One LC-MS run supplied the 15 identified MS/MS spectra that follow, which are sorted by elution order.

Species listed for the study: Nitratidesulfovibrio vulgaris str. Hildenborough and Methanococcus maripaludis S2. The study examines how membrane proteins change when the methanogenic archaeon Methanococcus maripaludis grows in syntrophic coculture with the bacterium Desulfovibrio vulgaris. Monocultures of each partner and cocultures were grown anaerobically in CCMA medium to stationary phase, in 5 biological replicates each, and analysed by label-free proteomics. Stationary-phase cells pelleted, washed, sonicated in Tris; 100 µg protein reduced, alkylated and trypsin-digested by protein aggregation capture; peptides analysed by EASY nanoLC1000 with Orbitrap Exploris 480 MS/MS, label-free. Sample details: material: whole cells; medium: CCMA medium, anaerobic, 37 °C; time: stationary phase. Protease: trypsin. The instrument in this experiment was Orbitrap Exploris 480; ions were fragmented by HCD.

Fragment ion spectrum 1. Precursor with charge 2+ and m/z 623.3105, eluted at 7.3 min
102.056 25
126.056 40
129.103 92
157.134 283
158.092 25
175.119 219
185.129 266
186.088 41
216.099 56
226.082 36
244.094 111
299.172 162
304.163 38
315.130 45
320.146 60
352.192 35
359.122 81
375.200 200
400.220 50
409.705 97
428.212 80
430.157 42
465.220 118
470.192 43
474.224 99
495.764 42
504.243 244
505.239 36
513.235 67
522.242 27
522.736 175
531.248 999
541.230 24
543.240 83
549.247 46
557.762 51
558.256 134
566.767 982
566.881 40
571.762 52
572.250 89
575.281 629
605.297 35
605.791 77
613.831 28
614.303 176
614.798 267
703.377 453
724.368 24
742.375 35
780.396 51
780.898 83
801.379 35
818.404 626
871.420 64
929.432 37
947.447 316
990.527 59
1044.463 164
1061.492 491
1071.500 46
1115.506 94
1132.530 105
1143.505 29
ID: LANEDKAEAER
Est. probability: 0.99
Annotation: 531.25 = y9^2+; 566.77 = y10^2+; 575.28 = y5; 818.40 = y7; 1061.49 = y9; 703.38 = y6; 947.45 = y8; 157.13 = a2; 614.80 = precursor-NH3^2+; 185.13 = b2; 504.24 = y4; 175.12 = y1; 375.20 = y3; 614.30 = precursor-H2O^2+; 522.74 = y9-NH3^2+; 1044.46 = y9-NH3; 299.17 = b3; 558.26 = y5-NH3; 465.22 = y8-H2O^2+; 244.09 = internal-NE; 1132.53 = y10; 474.22 = y8^2+; 409.71 = y7^2+; 1115.51 = y10-NH3; 543.24 = b5; 359.12 = internal-NED; 428.21 = b4; 871.42 = b8; 216.10 = internal-NE-CO; 557.76 = y10-H2O^2+; 400.22 = a4; 1071.50 = b10; 315.13 = internal-ANE; 430.16 = internal-ANED; 186.09 = internal-AN; 304.16 = y2; 929.43 = y8-H2O; 226.08 = internal-NE-H2O; 742.38 = b7; 352.19 = y6^2+; 801.38 = y7-NH3; 522.24 = y9-H2O^2+; 158.09 = y1-NH3; 102.06 = imm. E; 724.37 = b7-H2O

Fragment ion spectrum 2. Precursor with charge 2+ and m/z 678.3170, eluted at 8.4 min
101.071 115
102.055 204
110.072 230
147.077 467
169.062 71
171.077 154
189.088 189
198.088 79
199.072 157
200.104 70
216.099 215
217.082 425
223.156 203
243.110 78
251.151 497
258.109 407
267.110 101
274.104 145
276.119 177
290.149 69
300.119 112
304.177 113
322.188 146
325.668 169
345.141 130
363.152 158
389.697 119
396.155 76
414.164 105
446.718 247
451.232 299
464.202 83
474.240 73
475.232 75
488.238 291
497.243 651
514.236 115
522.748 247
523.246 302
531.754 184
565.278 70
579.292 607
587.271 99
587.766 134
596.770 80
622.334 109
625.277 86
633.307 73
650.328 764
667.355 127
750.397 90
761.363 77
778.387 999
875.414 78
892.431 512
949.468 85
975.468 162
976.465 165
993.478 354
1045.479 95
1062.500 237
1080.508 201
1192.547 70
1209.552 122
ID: HLAEQAQNTSEGA
Est. probability: 0.99
Annotation: 778.39 = b7; 650.33 = b6; 497.24 = b9^2+; 579.29 = b5; 892.43 = b8; 251.15 = b2; 147.08 = y2; 217.08 = internal-SE; 258.11 = y3-H2O; 993.48 = b9; 451.23 = b4; 488.24 = b9-H2O^2+; 446.72 = b8^2+; 1062.50 = b10-H2O; 110.07 = imm. H; 216.10 = internal-NT; 102.06 = imm. E; 223.16 = a2; 1080.51 = b10; 189.09 = internal-TS; 531.75 = b10-H2O^2+; 276.12 = y3; 325.67 = b6^2+; 976.47 = b9-H2O 13C; 975.47 = b9-H2O; 363.15 = y4; 199.07 = internal-SE-H2O; 171.08 = internal-TS-H2O; 322.19 = b3; 274.10 = internal-SEG; 345.14 = y4-H2O; 1209.55 = b11; 389.70 = b7^2+; 101.07 = imm. Q; 304.18 = b3-H2O; 622.33 = a6; 750.40 = a7; 625.28 = b12-NH3^2+; 464.20 = y5; 596.77 = b11-NH3^2+; 198.09 = internal-NT-H2O; 243.11 = internal-QN; 761.36 = b7-NH3; 633.31 = b6-NH3; 200.10 = internal-QA

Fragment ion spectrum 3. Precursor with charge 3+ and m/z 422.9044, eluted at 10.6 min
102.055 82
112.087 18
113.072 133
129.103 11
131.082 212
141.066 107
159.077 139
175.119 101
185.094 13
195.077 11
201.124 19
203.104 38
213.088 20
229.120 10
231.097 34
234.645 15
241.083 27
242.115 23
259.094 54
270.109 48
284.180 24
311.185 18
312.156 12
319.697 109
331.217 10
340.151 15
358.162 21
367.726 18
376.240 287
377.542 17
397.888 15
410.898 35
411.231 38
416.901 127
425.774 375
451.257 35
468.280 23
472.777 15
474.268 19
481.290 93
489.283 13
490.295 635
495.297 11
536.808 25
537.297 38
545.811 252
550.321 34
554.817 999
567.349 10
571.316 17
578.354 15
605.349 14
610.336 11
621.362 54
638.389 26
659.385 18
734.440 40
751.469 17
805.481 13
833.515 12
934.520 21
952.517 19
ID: GTEEVLAVHRR
Est. probability: 0.99
Annotation: 554.82 = y9^2+; 490.30 = y8^2+; 425.77 = y7^2+; 376.24 = y6^2+; 545.81 = y9-H2O^2+; 131.08 = a2; 159.08 = b2; 416.90 = precursor-H2O^3+; 319.70 = y5^2+; 141.07 = b2-H2O; 175.12 = y1; 481.29 = y8-H2O^2+; 102.06 = imm. E; 621.36 = y5-NH3; 259.09 = internal-EE; 270.11 = b3-H2O; 734.44 = y6-NH3; 203.10 = internal-TE-CO; 451.26 = y3-NH3; 231.10 = internal-TE; 550.32 = y4-NH3; 241.08 = internal-EE-H2O; 638.39 = y5; 284.18 = y4^2+; 468.28 = y3; 358.16 = internal-EEV; 213.09 = internal-TE-H2O; 201.12 = internal-EV-CO; 311.19 = y5-NH3^2+; 112.09 = imm. R-NH3; 367.73 = y6-NH3^2+; 751.47 = y6; 234.65 = y3^2+; 340.15 = internal-EEV-H2O; 605.35 = y10^2+; 833.52 = y7-NH3; 229.12 = internal-EV; 567.35 = y4; 331.22 = y2

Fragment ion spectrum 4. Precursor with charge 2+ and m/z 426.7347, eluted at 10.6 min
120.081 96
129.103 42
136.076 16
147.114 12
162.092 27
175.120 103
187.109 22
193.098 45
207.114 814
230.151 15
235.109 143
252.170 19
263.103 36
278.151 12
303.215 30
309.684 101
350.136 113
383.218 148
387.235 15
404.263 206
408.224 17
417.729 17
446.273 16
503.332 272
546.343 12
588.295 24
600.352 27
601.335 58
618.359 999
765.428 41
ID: SFDVTKR
Est. probability: 0.99
Annotation: 618.36 = y5; 207.11 = a2; 503.33 = y4; 404.26 = y3; 383.22 = y6^2+; 235.11 = b2; 350.14 = b3; 175.12 = y1; 309.68 = y5^2+; 120.08 = imm. F; 601.34 = y5-NH3; 765.43 = y6; 263.10 = internal-FD; 303.22 = y2; 600.35 = y5-H2O; 252.17 = y4^2+; 417.73 = precursor-H2O^2+; 387.24 = y3-NH3; 230.15 = internal-TK

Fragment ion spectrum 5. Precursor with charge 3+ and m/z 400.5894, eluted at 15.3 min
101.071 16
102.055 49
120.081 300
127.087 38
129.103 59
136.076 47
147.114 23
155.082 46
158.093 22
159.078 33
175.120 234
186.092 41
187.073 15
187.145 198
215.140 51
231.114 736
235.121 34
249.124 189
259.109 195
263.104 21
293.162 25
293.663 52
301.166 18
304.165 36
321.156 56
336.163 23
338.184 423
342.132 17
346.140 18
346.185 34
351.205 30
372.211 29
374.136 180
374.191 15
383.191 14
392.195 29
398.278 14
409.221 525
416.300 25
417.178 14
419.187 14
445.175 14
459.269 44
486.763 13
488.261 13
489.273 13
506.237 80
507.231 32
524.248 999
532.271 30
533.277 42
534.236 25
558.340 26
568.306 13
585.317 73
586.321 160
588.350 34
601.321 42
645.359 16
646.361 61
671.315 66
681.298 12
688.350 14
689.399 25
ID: KLGVLTGDLRK
Est. probability: 0.90
Annotation: 129.10 = y1-H2O; 588.35 = y5; 416.30 = y3; 689.40 = y6; 147.11 = y1; 398.28 = b4

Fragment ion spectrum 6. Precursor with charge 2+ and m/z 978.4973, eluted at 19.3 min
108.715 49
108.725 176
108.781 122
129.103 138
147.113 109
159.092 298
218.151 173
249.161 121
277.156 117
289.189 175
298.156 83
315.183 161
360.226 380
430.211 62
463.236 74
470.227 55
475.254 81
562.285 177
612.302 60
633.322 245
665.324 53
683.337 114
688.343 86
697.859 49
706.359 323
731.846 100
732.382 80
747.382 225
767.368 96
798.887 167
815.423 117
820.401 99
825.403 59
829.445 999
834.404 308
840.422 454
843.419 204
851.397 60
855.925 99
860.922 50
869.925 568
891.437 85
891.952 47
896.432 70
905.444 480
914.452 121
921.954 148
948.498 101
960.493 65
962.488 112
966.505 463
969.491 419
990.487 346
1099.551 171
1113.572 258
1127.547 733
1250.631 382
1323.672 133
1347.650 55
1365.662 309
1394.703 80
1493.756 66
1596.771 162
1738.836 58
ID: LYWKDHFHPVASDAAAK
Est. probability: 0.99
Annotation: 829.45 = y9; 1127.55 = b8; 869.93 = b15^2+; 905.44 = b16^2+; 966.51 = y10; 840.42 = y15^2+; 969.49 = precursor-H2O^2+; 1250.63 = y12; 360.23 = y4; 990.49 = b7; 706.36 = b5; 1365.66 = y13; 834.40 = b14^2+; 159.09 = imm. W; 1113.57 = y11; 633.32 = y7; 747.38 = y14^2+; 843.42 = b6; 562.29 = y6; 289.19 = y3; 218.15 = y2; 1099.55 = a8; 798.89 = b13^2+; 1596.77 = b13; 315.18 = internal-WK; 921.95 = y16^2+; 129.10 = y1-H2O; 1323.67 = b10; 249.16 = a2; 815.42 = a6; 277.16 = b2; 683.34 = y13^2+; 962.49 = a7; 147.11 = y1; 948.50 = y10-H2O; 688.34 = b5-H2O; 475.25 = y5; 1394.70 = b11; 463.24 = b3; 896.43 = b16-H2O^2+; 1493.76 = y14; 430.21 = internal-WKD; 825.40 = b6-H2O; 1738.84 = b15; 470.23 = internal-PVASD; 1347.65 = y13-H2O; 860.92 = b15-H2O^2+; 697.86 = b11^2+

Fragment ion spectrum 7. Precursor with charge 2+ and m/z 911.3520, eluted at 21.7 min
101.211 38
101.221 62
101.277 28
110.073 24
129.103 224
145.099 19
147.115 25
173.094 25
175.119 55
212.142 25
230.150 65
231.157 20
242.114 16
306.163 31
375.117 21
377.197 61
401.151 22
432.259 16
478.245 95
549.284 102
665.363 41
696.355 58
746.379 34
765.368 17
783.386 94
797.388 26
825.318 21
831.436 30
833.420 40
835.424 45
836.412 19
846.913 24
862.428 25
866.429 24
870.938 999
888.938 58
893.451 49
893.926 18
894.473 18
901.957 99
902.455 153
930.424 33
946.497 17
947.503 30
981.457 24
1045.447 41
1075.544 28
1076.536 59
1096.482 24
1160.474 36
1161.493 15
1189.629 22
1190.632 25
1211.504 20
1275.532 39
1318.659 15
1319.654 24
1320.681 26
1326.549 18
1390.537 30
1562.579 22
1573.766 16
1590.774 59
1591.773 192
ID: ATSGDDDDDM[Oxidation]SFATAMR
Est. probability: 0.99
Annotation: 549.28 = y5; 478.25 = y4; 783.39 = y7; 377.20 = y3; 696.36 = y6; 175.12 = y1; 1045.45 = y9; 1160.47 = y10; 930.42 = y8; 306.16 = y2; 1390.54 = y12; 173.09 = b2; 1096.48 = y10-CH4SO; 981.46 = y9-CH4SO; 866.43 = y8-CH4SO; 1562.58 = y14; 825.32 = y15^2+; 375.12 = internal-SGDD; 1211.50 = y11-CH4SO; 145.10 = a2; 765.37 = y7-H2O; 242.11 = b3-H2O

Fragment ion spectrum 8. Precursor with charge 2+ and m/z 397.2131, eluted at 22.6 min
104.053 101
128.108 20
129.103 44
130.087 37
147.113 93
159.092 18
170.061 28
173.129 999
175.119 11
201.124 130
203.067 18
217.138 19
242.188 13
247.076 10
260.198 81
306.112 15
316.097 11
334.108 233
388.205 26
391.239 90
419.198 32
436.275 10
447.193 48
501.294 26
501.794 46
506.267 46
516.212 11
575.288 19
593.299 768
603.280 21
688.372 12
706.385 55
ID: SLSDMIK
Est. probability: 0.99
Annotation: 173.13 = a2; 593.30 = y5; 334.11 = internal-SDM; 201.12 = b2; 104.05 = imm. M; 147.11 = y1; 391.24 = y3; 260.20 = y2; 706.39 = y6; 447.19 = internal-LSDM; 506.27 = y4; 129.10 = y1-H2O; 130.09 = y1-NH3; 388.21 = precursor-H2O^2+; 575.29 = y5-H2O; 203.07 = internal-SD; 242.19 = y2-H2O; 688.37 = y6-H2O; 516.21 = b5-H2O; 316.10 = internal-SDM-H2O; 247.08 = internal-DM

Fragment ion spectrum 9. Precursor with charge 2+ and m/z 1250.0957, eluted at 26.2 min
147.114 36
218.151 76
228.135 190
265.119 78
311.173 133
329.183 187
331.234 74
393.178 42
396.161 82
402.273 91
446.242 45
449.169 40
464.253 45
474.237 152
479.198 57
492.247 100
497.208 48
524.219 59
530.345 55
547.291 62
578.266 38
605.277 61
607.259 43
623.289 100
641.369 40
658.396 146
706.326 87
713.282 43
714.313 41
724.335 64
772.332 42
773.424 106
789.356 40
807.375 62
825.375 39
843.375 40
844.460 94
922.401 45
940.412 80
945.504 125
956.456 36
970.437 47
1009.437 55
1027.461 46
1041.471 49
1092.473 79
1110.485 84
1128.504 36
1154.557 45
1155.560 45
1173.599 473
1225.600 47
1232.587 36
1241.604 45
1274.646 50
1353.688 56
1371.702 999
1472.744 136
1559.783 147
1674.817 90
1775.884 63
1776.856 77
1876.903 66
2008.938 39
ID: VQTYMTTDSTPTPMTADQQALAK
Est. probability: 0.99
Annotation: 1371.70 = y13; 1173.60 = y11; 228.14 = b2; 329.18 = b3; 474.24 = b4-H2O; 1559.78 = y15; 658.40 = y6; 1472.74 = y14; 311.17 = b3-H2O; 945.50 = y9; 773.42 = y7; 492.25 = b4; 623.29 = b5; 844.46 = y8; 402.27 = y4; 1674.82 = y16; 706.33 = b6-H2O; 1110.49 = b10-H2O; 396.16 = internal-TYM; 940.41 = b8; 265.12 = internal-TY; 218.15 = y2; 331.23 = y3; 1876.90 = y18; 724.34 = b6; 807.38 = b7-H2O; 605.28 = b5-H2O; 524.22 = internal-QTYM; 1353.69 = y13-H2O; 1009.44 = b9-H2O; 1274.65 = y12; 497.21 = internal-TYMT; 922.40 = b8-H2O; 464.25 = a4; 393.18 = internal-QTY; 449.17 = internal-MTTD; 641.37 = y6-NH3; 1128.50 = b10; 147.11 = y1

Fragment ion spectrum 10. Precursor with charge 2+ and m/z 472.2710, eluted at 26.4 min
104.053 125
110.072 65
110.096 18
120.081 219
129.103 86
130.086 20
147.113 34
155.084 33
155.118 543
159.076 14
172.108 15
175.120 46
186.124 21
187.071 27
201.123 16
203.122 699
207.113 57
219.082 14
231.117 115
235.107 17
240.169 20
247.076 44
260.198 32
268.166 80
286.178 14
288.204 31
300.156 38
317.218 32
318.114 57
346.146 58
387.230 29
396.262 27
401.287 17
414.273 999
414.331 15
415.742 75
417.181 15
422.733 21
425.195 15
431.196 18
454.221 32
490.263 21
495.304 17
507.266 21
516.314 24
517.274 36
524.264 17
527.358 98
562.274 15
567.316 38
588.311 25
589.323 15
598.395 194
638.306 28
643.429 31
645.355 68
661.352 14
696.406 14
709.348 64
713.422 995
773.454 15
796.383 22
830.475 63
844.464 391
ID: VMDALPGLK
Est. probability: 0.99
Annotation: 414.27 = y4; 713.42 = y7; 203.12 = a2; 844.46 = y8; 598.40 = y6; 104.05 = imm. M; 231.12 = b2; 527.36 = y5; 129.10 = y1-H2O; 268.17 = internal-LPG; 346.15 = b3; 318.11 = internal-MDA; 247.08 = internal-MD; 300.16 = internal-DAL; 147.11 = y1; 155.08 = internal-PG; 260.20 = y2; 317.22 = y3; 187.07 = internal-DA; 396.26 = y4-H2O; 422.73 = y8^2+; 130.09 = y1-NH3; 431.20 = internal-MDAL; 417.18 = b4; 219.08 = internal-MD-CO; 159.08 = internal-DA-CO

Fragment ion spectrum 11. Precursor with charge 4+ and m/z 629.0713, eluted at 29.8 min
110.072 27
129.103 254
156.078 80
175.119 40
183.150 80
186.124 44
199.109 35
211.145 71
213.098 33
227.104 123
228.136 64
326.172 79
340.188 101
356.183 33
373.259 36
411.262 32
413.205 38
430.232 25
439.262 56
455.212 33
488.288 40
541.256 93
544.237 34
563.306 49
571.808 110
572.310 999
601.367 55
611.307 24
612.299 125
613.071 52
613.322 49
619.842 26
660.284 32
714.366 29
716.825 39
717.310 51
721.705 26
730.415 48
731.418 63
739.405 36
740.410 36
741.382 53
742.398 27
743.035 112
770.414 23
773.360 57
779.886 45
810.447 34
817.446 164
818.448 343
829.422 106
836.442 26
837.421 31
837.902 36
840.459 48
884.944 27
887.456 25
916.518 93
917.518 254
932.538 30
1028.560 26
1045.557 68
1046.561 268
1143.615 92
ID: TGKPDEIVKILSEEEKDEM[Oxidation]IGH
Est. probability: 0.90
Annotation: 743.04 = y19^3+; 156.08 = y1; 773.36 = y13^2+; 741.38 = b7; 613.07 = precursor-CH4SO^4+; 613.32 = precursor-CH4SO^4+ 13C; 840.46 = b8; 716.83 = y12^2+; 455.21 = y4-H2O; 213.10 = y2; 660.28 = y11^2+; 837.42 = y14^2+; 110.07 = imm. H; 770.41 = b14^2+

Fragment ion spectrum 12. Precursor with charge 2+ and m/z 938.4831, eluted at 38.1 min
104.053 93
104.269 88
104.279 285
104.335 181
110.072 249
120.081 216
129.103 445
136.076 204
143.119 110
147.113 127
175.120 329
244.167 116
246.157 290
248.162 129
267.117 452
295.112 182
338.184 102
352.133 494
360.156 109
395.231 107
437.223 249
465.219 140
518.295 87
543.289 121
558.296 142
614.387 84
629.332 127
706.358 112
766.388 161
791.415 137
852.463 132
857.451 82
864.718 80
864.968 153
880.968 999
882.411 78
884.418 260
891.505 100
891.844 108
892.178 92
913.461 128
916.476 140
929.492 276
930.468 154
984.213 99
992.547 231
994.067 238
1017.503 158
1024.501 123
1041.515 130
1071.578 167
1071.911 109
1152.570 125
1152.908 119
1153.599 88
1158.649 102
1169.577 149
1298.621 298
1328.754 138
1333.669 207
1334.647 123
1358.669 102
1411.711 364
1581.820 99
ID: DTGLRPEDVVFEITER
Est. probability: 0.90
Annotation: 880.97 = y15^2+; 175.12 = y1; 884.42 = b8; 992.55 = y8; 120.08 = imm. F; 1333.67 = y11; 629.33 = y5-H2O; 543.29 = b5; 1358.67 = b12; 518.30 = y4
Probably co-isolated: MYGILEQQFHAYFTK [z=2] - 147.11 = y1; 248.16 = y2; 295.11 = b2; 352.13 = b3; 395.23 = y3; 465.22 = b4; 558.30 = y4; 766.39 = y6; 913.46 = y7; 1041.52 = y8; 1169.58 = y9; 1298.62 = y10; 1411.71 = y11; 1581.82 = y13

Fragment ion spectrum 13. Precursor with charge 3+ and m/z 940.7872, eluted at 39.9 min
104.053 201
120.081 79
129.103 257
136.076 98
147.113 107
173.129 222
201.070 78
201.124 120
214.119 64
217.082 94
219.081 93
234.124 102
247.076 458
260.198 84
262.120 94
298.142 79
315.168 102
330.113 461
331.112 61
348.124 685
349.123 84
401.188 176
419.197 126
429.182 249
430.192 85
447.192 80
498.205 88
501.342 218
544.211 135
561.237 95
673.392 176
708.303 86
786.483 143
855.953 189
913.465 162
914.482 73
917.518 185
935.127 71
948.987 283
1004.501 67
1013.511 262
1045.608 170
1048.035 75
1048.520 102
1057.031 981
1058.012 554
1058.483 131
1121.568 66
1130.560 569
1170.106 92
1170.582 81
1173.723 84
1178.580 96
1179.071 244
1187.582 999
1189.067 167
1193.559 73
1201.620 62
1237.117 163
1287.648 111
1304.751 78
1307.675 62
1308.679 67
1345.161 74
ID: MDTVNFSEADYNEMKKMLGDQLLK
Est. probability: 0.99
Annotation: 1187.58 = y20^2+; 1057.03 = y18^2+; 348.12 = b3; 1130.56 = y19^2+; 330.11 = b3-H2O; 247.08 = b2; 948.99 = y16^2+; 1013.51 = y17^2+; 129.10 = y1-H2O; 429.18 = b4-H2O; 1179.07 = y20-NH3^2+; 173.13 = internal-TV-CO; 501.34 = y4; 104.05 = imm. M; 855.95 = y14^2+; 917.52 = y8; 673.39 = y6; 1045.61 = y9; 1237.12 = y21^2+; 913.47 = y15^2+; 786.48 = y7; 544.21 = b5-NH3; 419.20 = a4; 201.12 = internal-TV; 1287.65 = y22^2+; 147.11 = y1; 234.12 = internal-NF-CO; 315.17 = internal-TVN; 1048.52 = y18-NH3^2+; 136.08 = imm. Y; 1178.58 = y20-H2O^2+; 561.24 = b5; 262.12 = internal-NF; 217.08 = internal-DT; 219.08 = a2; 708.30 = b6; 1173.72 = y10; 260.20 = y2; 447.19 = b4; 120.08 = imm. F; 1304.75 = y11; 1345.16 = y23^2+; 1004.50 = y17-H2O^2+; 1121.57 = y19-H2O^2+; 214.12 = internal-VN

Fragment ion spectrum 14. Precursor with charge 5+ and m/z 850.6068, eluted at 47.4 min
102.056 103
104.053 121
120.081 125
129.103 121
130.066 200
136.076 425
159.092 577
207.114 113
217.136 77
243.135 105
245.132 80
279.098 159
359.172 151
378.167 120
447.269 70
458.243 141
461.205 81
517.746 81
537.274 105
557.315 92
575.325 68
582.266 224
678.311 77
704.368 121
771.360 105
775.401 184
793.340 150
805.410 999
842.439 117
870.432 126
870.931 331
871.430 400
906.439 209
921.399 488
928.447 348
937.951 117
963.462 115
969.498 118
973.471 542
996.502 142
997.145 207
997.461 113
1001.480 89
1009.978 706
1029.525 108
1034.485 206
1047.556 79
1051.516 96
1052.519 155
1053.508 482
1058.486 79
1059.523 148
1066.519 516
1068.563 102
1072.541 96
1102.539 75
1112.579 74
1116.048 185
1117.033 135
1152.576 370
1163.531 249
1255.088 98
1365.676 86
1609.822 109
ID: SFDKEADGALEVVNGRADAWVYDMPFNVVFMAEQGKDK
Est. probability: 0.99
Annotation: 805.41 = y14^2+; 1009.98 = y17^2+; 159.09 = imm. W; 973.47 = b19^2+; 1066.52 = b20^2+; 921.40 = b9; 1053.51 = y9; 136.08 = imm. Y; 871.43 = b17-H2O^2+; 1152.58 = y10; 928.45 = y16^2+; 870.93 = y15^2+; 1163.53 = b11; 582.27 = b11^2+; 906.44 = y8; 1034.49 = b10; 1116.05 = b21^2+; 775.40 = y7; 279.10 = internal-YD; 359.17 = internal-PFN; 793.34 = b7; 1059.52 = y18^2+; 458.24 = internal-PFNV; 120.08 = imm. F; 129.10 = y1-H2O; 704.37 = y6; 104.05 = imm. M; 378.17 = internal-VYD; 937.95 = b18^2+; 963.46 = y25^3+; 207.11 = a2; 1609.82 = y14; 537.27 = y14^3+; 243.14 = internal-LE; 102.06 = imm. E; 1255.09 = b23^2+; 557.32 = y5-H2O; 1365.68 = y12; 517.75 = b10^2+; 461.21 = b9^2+; 245.13 = internal-PF; 678.31 = b6; 217.14 = internal-PF-CO; 575.33 = y5

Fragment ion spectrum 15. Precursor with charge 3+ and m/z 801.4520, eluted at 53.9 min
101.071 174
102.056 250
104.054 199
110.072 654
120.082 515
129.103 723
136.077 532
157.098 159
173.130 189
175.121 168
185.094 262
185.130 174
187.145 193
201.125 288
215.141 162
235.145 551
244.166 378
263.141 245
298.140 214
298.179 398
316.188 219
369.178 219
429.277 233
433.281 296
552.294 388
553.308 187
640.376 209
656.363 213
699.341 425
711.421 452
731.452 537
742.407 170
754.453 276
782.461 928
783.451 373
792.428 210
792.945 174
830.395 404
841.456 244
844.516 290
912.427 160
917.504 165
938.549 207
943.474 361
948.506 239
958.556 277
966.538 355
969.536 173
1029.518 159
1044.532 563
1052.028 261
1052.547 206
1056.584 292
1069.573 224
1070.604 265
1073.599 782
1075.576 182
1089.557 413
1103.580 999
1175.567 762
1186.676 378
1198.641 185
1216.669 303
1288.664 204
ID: YVNALKEVADIIDNLNAITGKK
Est. probability: 0.90
Annotation: 1103.58 = b10; 1073.60 = y10; 129.10 = y1-H2O; 235.15 = a2; 731.45 = y7; 136.08 = imm. Y; 552.29 = b10^2+; 1186.68 = y11; 1216.67 = b11; 433.28 = y4; 1056.58 = y10-NH3; 844.52 = y8; 958.56 = y9; 1070.60 = y20^2+; 102.06 = imm. E; 263.14 = b2; 656.36 = b12-H2O^2+; 1198.64 = b11-H2O; 1075.58 = a10; 792.95 = y15^2+; 969.54 = y18-NH3^2+; 917.50 = b8
Probably co-isolated: TTLLMTLMGFANYK [z=2] - 316.19 = b3; 830.40 = y7; 943.47 = y8; 1175.57 = y10